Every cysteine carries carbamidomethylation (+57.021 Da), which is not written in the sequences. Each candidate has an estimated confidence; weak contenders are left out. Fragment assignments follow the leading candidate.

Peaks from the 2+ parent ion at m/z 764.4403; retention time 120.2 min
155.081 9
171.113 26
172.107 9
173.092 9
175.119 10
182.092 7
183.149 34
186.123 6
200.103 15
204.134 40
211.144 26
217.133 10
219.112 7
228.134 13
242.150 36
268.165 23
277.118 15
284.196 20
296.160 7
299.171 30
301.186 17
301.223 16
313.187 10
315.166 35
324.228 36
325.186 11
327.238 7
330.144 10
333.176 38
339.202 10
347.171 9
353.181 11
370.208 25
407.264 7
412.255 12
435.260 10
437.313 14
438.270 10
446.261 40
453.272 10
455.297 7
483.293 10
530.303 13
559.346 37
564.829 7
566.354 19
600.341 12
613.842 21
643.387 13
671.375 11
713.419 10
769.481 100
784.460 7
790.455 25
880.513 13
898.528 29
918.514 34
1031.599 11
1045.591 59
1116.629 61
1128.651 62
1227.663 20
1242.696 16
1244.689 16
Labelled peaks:
204.13 → y2 +GK
333.18 → y3 +E
446.26 → y4 +I
559.35 → y5 +L
769.48 → y7 +PI
898.53 → y8 +E
1045.59 → y9 +F
1116.63 → y10 +A
1244.69 → y11 +Q
171.11 → b2 +LG
284.20 → b3 +I
412.26 → b4 +Q
483.29 → b5 +A
186.12 → y2-H2O
315.17 → y3-H2O
880.51 → y8-H2O
1227.66 → y11-NH3
613.84 → y11-H2O^2+
455.30 → a5
172.11 → internal QA-CO
183.15 → internal PI-CO
200.10 → internal QA
211.14 → internal PI
219.11 → internal AF
242.15 → internal IQ
277.12 → internal FE
299.17 → internal GIQ
313.19 → internal IQA
324.23 → internal PIL
347.17 → internal QAF
370.21 → internal GIQA
437.31 → internal PILI
453.27 → internal EPIL
566.35 → internal PILIE
Interpretation: LGIQAFEPILIEGK (99%)
Mods: none
Molecular formula: C72H118N16O20
Explained intensity: 68%
Bond coverage: 10 of 13
Protein's organism: Ruegeria pomeroyi
Precursor neutral mass: 1526.866 Da
Likely also present: ATINPIQFIQQVR (2+), giving b2 173.09, y1 175.12, y4 530.30, y5 643.39, y6 790.46, y7 918.51, y8 1031.60, y9 1128.65, y10 1242.70

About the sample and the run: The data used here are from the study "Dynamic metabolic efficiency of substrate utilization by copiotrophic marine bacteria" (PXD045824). The study covers Alteromonas macleodii and Ruegeria pomeroyi DSS-3. Recorded for this sample: strain: DSS-3; material: cells; medium: glucose + acetate. Digestion enzyme: trypsin. What were the spectra measured on? Orbitrap Fusion.